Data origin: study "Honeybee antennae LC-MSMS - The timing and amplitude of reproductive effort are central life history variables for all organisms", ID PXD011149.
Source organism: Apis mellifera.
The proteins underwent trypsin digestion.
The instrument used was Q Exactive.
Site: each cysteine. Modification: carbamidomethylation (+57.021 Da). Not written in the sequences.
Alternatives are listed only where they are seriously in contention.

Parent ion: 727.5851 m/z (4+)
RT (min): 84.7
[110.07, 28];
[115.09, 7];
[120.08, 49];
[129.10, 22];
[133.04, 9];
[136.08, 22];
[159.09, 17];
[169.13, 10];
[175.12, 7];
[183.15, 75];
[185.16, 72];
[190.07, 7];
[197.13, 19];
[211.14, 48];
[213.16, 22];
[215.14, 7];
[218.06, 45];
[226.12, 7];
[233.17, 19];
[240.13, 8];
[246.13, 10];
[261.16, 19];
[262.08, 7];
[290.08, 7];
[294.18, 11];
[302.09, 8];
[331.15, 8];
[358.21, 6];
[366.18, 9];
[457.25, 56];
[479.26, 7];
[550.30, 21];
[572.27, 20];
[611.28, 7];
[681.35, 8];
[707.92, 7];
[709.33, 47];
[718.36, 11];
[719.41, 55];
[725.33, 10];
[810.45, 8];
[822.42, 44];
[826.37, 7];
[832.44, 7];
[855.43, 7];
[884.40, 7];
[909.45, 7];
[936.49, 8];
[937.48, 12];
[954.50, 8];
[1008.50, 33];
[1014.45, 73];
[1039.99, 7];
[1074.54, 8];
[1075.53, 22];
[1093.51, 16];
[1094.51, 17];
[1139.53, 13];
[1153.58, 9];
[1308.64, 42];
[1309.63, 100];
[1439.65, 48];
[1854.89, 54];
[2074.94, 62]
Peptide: IVGCICEPDTSHVNWMWLHDGQPR (90%)
Calculated monoisotopic mass: 2906.3051 Da | Mass error: +2.1 ppm | Bonds covered: 9 of 23 | Source protein: Cytochrome c oxidase subunit 5B, mitochondrial (552610, A0A7M7R8Y5) | Position in protein: 83-106 | Organism: Apis mellifera | Observed mass: 2906.311 Da | Order taken from the database: I1-V2, G3-V13, N14-W15, G21-P23
Annotation:
[110.07, 28] (Imm-H);
[115.09, 7] (unknown);
[120.08, 49] (unknown);
[129.10, 22] (unknown);
[133.04, 9] (Imm-C(cam));
[136.08, 22] (unknown);
[159.09, 17] (Imm-W);
[169.13, 10] (unknown);
[175.12, 7] (y(1));
[183.15, 75] (unknown);
[185.16, 72] (a(2));
[190.07, 7] (unknown);
[197.13, 19] (unknown);
[211.14, 48] (unknown);
[213.16, 22] (b(2));
[215.14, 7] (unknown);
[218.06, 45] (unknown);
[226.12, 7] (unknown);
[233.17, 19] (unknown);
[240.13, 8] (unknown);
[246.13, 10] (unknown);
[261.16, 19] (unknown);
[262.08, 7] (unknown);
[290.08, 7] (unknown);
[294.18, 11] (unknown);
[302.09, 8] (unknown);
[331.15, 8] (unknown);
[358.21, 6] (unknown);
[366.18, 9] (unknown);
[457.25, 56] (y(4));
[479.26, 7] (unknown);
[550.30, 21] (unknown);
[572.27, 20] (y(5));
[611.28, 7] (unknown);
[681.35, 8] (unknown);
[707.92, 7] (unknown);
[709.33, 47] (y(6));
[718.36, 11] (unknown);
[719.41, 55] (unknown);
[725.33, 10] (unknown);
[810.45, 8] (unknown);
[822.42, 44] (y(7));
[826.37, 7] (unknown);
[832.44, 7] (unknown);
[855.43, 7] (unknown);
[884.40, 7] (unknown);
[909.45, 7] (unknown);
[936.49, 8] (unknown);
[937.48, 12] (unknown);
[954.50, 8] (unknown);
[1008.50, 33] (y(8));
[1014.45, 73] (unknown);
[1039.99, 7] (unknown);
[1074.54, 8] (unknown);
[1075.53, 22] (unknown);
[1093.51, 16] (unknown);
[1094.51, 17] (unknown);
[1139.53, 13] (y(9));
[1153.58, 9] (unknown);
[1308.64, 42] (unknown);
[1309.63, 100] (unknown);
[1439.65, 48] (y(11));
[1854.89, 54] (unknown);
[2074.94, 62] (unknown)
Further peaks fit a co-eluting peptide: IDHLAIFGSPISTTNMGEFK [z=3] - y(2) at 294.18, b(3) at 366.18, b(4) at 479.26, b(5) at 550.30, y(5) at 611.28, y(6) at 725.33, b(7) at 810.45, y(7) at 826.37, b(9) at 954.50, y(9) at 1014.45